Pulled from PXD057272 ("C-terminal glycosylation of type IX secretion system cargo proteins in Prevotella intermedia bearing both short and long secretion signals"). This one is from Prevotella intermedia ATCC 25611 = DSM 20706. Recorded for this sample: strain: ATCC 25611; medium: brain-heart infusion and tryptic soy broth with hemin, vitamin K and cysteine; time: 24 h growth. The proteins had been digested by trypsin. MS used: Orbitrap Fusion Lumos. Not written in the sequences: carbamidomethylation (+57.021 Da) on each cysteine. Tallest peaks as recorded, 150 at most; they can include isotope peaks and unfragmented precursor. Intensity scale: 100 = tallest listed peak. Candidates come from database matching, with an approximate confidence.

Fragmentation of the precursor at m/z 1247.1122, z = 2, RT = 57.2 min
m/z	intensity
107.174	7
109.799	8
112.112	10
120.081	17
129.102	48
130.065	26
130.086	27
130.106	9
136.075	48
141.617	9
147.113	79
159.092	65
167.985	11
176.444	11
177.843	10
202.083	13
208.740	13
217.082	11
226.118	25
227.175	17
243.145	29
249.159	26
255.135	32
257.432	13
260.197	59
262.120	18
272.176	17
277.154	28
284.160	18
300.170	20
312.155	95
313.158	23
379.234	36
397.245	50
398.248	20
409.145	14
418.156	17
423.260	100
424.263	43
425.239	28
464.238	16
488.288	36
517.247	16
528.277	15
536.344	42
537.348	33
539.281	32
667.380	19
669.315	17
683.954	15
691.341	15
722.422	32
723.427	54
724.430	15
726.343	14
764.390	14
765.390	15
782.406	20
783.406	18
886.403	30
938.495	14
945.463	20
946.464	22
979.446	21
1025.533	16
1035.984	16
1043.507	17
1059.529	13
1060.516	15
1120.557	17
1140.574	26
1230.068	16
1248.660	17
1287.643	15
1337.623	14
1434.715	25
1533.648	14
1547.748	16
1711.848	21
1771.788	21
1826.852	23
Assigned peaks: nothing assigned
Peptide matches: no confident match